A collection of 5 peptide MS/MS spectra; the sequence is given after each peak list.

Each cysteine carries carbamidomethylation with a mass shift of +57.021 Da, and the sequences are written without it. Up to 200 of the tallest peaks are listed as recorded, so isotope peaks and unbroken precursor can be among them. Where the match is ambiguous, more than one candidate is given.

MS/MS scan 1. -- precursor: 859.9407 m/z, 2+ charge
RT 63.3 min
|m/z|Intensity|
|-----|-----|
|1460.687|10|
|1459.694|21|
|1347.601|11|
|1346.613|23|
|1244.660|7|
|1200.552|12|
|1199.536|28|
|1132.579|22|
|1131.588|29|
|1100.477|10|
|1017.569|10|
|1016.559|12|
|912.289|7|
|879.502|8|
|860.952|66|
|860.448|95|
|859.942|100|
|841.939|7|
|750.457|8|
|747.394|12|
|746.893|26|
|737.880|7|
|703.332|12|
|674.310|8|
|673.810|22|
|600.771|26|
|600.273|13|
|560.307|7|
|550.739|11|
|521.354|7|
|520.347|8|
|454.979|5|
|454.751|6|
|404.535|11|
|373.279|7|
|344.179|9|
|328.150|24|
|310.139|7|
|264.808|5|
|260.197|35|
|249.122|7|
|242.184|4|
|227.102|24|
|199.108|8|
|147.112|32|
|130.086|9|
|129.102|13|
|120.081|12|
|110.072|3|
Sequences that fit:
  PETFLDHEMVFLLK 0.99
Bonds covered: 12 of 13; Taxon: Homo sapiens; Measured neutral mass: 1717.867 Da
Peak labels: H immonium at 110.072, F immonium at 120.081, y1-H2O+ at 129.102, y1-NH3+ at 130.086, y1+ at 147.112, a2+ at 199.108, b2+ at 227.102, y2-H2O+ at 242.184, int TF at 249.122, y2+ at 260.197, b3-H2O+ at 310.139, b3+ at 328.150, y3+ at 373.279, y4+ at 520.347, b9++ at 550.739, b10++ at 600.273, b11++ at 673.810, b11++ iso1 at 674.310, b6+ at 703.332, y12-H2O++ at 737.880, y12++ at 746.893, y12++ iso1 at 747.394, y6+ at 750.457, parent++ at 859.942, parent++ iso1 at 860.448, parent++ iso2 at 860.952, y7+ at 879.502, y8+ at 1016.559, y8+ iso1 at 1017.569, b9+ at 1100.477, y9+ at 1131.588, b10+ at 1199.536, y10+ at 1244.660, b11+ at 1346.613, b12+ at 1459.694, b12+ iso1 at 1460.687

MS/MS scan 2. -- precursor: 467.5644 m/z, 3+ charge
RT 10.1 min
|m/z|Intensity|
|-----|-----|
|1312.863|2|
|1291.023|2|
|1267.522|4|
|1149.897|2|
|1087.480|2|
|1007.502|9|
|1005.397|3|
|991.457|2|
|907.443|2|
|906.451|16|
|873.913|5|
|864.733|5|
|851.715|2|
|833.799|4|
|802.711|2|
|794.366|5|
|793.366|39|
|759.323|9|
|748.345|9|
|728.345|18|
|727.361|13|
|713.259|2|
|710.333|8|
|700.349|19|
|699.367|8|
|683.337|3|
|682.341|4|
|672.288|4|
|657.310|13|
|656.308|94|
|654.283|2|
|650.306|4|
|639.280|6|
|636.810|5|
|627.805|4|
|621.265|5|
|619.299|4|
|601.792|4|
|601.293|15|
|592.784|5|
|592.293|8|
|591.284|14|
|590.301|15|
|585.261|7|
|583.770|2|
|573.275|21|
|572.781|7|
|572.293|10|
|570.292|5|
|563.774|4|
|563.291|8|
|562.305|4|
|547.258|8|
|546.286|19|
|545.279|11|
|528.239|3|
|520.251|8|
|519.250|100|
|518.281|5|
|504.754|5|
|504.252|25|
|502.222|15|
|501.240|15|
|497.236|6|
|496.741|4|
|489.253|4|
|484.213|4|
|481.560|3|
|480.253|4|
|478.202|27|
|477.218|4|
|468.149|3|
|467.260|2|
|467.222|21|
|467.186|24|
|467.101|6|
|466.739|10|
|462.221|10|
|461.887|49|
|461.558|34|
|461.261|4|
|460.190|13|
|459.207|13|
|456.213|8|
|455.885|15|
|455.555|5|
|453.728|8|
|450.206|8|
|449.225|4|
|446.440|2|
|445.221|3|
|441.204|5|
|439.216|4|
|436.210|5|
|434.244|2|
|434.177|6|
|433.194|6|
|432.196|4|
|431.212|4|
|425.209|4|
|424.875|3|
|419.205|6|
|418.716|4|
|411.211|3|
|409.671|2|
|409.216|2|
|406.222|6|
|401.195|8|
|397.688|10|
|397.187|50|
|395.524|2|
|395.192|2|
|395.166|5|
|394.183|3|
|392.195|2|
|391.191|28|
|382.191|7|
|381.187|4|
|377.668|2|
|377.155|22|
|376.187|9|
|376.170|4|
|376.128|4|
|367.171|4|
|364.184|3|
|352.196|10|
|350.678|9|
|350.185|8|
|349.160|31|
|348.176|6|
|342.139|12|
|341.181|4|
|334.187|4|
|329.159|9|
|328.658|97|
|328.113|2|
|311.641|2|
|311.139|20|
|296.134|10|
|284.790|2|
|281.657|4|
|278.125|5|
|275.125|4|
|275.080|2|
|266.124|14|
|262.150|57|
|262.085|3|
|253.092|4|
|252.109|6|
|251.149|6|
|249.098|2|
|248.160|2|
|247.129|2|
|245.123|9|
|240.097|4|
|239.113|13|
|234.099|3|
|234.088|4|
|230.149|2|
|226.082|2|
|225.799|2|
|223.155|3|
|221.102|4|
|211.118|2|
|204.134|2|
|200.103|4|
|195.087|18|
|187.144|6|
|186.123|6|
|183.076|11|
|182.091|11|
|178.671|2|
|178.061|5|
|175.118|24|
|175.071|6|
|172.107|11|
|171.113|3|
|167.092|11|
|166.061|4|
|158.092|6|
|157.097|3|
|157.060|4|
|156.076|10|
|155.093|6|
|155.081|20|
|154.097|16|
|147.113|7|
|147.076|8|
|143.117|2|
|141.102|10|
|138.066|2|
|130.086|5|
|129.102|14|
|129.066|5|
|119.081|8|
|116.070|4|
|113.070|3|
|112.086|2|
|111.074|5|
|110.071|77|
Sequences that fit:
  QAGHTLHHQESR 0.99
Bonds covered: 11 of 11; Taxon: Homo sapiens; Measured neutral mass: 1399.671 Da
Peak labels: H immonium at 110.071, H immonium iso1 at 111.074, R-NH3 immonium at 112.086, int AG at 129.066, y1-NH3+ at 158.092, int GH-CO at 167.092, a2+ at 172.107, y1+ at 175.118, b2-H2O+ at 182.091, b2-NH3+ at 183.076, int GH at 195.087, b2+ at 200.103, int LH-CO at 223.155, b3-H2O+ at 239.113, b3-NH3+ at 240.097, y2-NH3+ at 245.123, int HH-CO at 247.129, int LH at 251.149, y2+ at 262.150, int HQ at 266.124, int HH at 275.125, int GHT-H2O at 278.125, int GHT at 296.134, y5++ at 328.658, y5++ iso1 at 329.159, int HTL-H2O at 334.187, int HTL at 352.196, b7-H2O++ at 364.184, int AGHT at 367.171, b4-H2O+ at 376.170, b4-NH3+ at 377.155, y9+++ at 382.191, y3+ at 391.191, y3+ iso1 at 392.195, b4+ at 394.183, int HQE at 395.166, y6++ at 397.187, y6++ iso1 at 397.688, y10+++ at 401.195, int GHTL at 409.216, y11+++ at 424.875, y11+++ iso1 at 425.209, y7++ at 453.728, parent-H2O+++ at 461.558, parent-NH3+++ at 461.887, parent-NH3+++ iso1 at 462.221, b5-H2O+ at 477.218, b5-NH3+ at 478.202, int HTLH at 489.253, b9-H2O++ at 496.741, b9-NH3++ at 497.236, y4-H2O+ at 501.240, y4-NH3+ at 502.222, y8++ at 504.252, y8++ iso1 at 504.754, y4+ at 519.250, y4+ iso1 at 520.251, y9-H2O++ at 563.774, y9++ at 572.781, b6-H2O+ at 590.301, b6-NH3+ at 591.284, b6-NH3+ iso1 at 592.293, y10-NH3++ at 592.784, y10++ at 601.293, y10++ iso1 at 601.792, y11-H2O++ at 627.805, y11++ at 636.810, y5-NH3+ at 639.280, y5+ at 656.308, y5+ iso1 at 657.310, b7-H2O+ at 727.361, b7-NH3+ at 728.345, y6+ at 793.366, y6+ iso1 at 794.366, y7+ at 906.451, y8+ at 1007.502

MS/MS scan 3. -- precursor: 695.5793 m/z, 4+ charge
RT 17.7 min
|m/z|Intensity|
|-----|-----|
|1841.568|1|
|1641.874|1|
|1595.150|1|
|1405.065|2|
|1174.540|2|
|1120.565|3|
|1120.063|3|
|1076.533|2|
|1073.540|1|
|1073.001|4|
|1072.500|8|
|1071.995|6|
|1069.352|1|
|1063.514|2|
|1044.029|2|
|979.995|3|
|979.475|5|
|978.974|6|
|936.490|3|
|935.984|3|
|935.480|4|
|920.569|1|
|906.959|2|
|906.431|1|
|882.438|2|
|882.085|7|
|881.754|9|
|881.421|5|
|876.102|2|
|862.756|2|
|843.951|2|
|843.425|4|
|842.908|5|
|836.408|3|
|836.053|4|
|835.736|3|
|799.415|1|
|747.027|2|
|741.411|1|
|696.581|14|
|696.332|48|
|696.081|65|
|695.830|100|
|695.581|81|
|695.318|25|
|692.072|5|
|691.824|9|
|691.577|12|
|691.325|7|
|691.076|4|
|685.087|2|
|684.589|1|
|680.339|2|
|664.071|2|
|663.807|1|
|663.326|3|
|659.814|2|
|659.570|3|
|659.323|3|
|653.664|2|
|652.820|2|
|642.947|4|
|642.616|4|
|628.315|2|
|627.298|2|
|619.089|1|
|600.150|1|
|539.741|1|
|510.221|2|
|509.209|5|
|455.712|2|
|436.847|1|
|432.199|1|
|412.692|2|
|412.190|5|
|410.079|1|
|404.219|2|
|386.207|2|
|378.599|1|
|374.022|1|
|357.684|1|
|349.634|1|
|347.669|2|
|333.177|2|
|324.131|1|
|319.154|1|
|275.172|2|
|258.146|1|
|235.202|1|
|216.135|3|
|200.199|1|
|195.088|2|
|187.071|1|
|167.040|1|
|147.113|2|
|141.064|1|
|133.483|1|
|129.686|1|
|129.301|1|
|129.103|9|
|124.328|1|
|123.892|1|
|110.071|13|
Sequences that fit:
  HGENAKGESGQSTNREQDLLSHEQK 0.99
Bonds covered: 17 of 24; Taxon: Homo sapiens; Measured neutral mass: 2778.288 Da
Peak labels: H immonium at 110.071, y1-H2O+ at 129.103, y1+ at 147.113, int GE at 187.071, b2+ at 195.088, y2-NH3+ at 258.146, y2+ at 275.172, b6++ at 319.154, b3+ at 324.131, b7++ at 347.669, y3-H2O+ at 386.207, y3+ at 404.219, b8++ at 412.190, b8++ iso1 at 412.692, b9++ at 455.712, b5+ at 509.209, b11-NH3++ at 539.741, y5+ at 628.315, b18+++ at 642.616, b18+++ iso1 at 642.947, parent-H2O++++ at 691.076, parent-NH3++++ at 691.325, parent-NH3++++ iso1 at 691.577, parent-NH3++++ iso2 at 691.824, parent-NH3++++ iso3 at 692.072, parent++++ at 695.581, parent++++ iso1 at 695.830, parent++++ iso2 at 696.081, parent++++ iso3 at 696.332, b21+++ at 747.027, y13++ at 799.415, y14++ at 842.908, y24+++ at 881.421, y24+++ iso1 at 881.754, y24+++ iso2 at 882.085, y15++ at 906.959, y17++ at 978.974, y17++ iso1 at 979.475, y19-NH3++ at 1063.514, y19++ at 1071.995, y19++ iso1 at 1072.500, y19++ iso2 at 1073.001

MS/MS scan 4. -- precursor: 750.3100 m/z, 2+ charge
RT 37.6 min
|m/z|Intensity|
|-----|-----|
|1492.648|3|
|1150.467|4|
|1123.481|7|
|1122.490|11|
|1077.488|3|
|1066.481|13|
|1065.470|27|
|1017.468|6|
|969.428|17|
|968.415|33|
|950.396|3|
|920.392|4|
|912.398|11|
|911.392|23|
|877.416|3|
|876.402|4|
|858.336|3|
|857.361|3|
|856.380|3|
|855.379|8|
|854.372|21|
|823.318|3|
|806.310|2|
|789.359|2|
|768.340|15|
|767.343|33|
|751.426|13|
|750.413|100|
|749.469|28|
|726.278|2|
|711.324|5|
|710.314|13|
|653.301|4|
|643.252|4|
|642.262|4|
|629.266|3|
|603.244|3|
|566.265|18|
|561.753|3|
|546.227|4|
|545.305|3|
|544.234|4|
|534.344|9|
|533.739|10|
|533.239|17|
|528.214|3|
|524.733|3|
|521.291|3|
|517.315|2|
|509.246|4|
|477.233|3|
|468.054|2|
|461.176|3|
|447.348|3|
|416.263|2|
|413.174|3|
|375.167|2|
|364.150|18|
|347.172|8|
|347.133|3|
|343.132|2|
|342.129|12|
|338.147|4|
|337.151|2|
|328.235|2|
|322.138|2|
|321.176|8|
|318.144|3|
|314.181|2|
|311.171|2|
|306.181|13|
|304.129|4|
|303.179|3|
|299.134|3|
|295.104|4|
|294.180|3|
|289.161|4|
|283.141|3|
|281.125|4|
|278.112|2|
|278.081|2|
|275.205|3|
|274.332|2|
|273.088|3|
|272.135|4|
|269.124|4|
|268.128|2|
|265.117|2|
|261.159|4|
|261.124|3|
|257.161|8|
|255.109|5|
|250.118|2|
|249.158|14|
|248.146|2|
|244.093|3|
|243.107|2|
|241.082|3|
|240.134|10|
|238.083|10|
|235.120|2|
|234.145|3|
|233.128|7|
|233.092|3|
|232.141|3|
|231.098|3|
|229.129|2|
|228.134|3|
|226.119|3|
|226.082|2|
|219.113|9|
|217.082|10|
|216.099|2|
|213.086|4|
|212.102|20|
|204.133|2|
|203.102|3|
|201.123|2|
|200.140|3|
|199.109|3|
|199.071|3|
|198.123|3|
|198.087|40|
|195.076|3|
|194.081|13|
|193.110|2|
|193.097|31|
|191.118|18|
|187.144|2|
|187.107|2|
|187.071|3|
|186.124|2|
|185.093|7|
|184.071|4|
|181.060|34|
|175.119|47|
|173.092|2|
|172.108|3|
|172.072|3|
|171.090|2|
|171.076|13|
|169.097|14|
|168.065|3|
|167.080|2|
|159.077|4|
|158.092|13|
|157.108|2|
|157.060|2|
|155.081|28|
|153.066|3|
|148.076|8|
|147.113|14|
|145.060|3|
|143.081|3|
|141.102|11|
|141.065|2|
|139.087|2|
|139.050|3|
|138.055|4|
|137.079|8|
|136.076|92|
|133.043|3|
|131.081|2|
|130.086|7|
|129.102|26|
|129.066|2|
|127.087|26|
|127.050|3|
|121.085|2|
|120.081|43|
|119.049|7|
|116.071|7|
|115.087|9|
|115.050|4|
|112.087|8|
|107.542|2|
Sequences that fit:
  [Carbamyl]-GNYGPGGSGGSGGYGGR 0.90
Bonds covered: 13 of 16; Taxon: Homo sapiens; Measured neutral mass: 1498.605 Da
Peak labels: R-NH3 immonium at 112.087, Y immonium at 136.076, Y immonium iso1 at 137.079, y1-H2O+ at 157.108, y1-NH3+ at 158.092, y1+ at 175.119, int GPG at 212.102, y2+ at 232.141, int GPGG at 269.124, y3-NH3+ at 272.135, int GGY at 278.112, y3+ at 289.161, int PGGS at 299.134, int YGP at 318.144, y9-H2O++ at 375.167, int PGGSGG at 413.174, y5+ at 509.246, y13++ at 533.239, y13++ iso1 at 533.739, y14++ at 561.753, y6+ at 566.265, y7+ at 653.301, y8+ at 710.314, y9+ at 767.343, y9+ iso1 at 768.340, y10+ at 854.372, y10+ iso1 at 855.379, y10+ iso2 at 856.380, y11+ at 911.392, y11+ iso1 at 912.398, y12-H2O+ at 950.396, y12+ at 968.415, y13+ at 1065.470, y13+ iso1 at 1066.481, y14+ at 1122.490

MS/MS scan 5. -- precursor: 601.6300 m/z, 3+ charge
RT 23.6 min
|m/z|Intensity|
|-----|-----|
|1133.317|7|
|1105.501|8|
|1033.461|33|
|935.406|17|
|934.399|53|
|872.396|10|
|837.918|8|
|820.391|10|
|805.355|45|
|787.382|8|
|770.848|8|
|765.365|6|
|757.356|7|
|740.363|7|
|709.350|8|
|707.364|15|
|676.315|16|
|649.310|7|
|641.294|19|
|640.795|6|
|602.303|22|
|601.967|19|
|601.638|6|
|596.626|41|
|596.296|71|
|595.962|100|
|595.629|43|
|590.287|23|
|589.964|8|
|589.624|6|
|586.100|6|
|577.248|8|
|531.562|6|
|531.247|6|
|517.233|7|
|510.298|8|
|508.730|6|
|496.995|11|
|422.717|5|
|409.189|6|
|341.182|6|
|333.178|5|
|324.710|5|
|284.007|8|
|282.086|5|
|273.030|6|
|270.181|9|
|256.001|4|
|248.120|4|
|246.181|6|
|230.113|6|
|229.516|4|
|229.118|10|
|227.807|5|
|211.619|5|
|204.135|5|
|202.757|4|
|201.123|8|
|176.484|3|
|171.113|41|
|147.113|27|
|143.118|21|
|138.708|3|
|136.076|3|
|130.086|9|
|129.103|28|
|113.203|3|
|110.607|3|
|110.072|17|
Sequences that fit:
  [Acetyl]-RTSGRVAVEEVDEEGK 0.90
Bonds covered: 8 of 15; Taxon: Homo sapiens; Measured neutral mass: 1801.868 Da
Peak labels: y1-H2O+ at 129.103, y1-NH3+ at 130.086, int VA-CO at 143.118, y1+ at 147.113, int VA at 171.113, int VE-CO at 201.123, y2+ at 204.135, int VE at 229.118, int VAV at 270.181, y3+ at 333.178, y9-NH3++ at 508.730, y9++ at 517.233, y5+ at 577.248, parent-H2O+++ at 595.629, parent-NH3+++ at 595.962, parent-NH3+++ iso1 at 596.296, parent-NH3+++ iso2 at 596.626, parent+++ at 601.638, y6+ at 676.315, y7+ at 805.355, b15-NH3++ at 820.391, y8+ at 934.399, y8+ iso1 at 935.406, y9+ at 1033.461

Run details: Derived from Homo sapiens. The fragmentation method was HCD.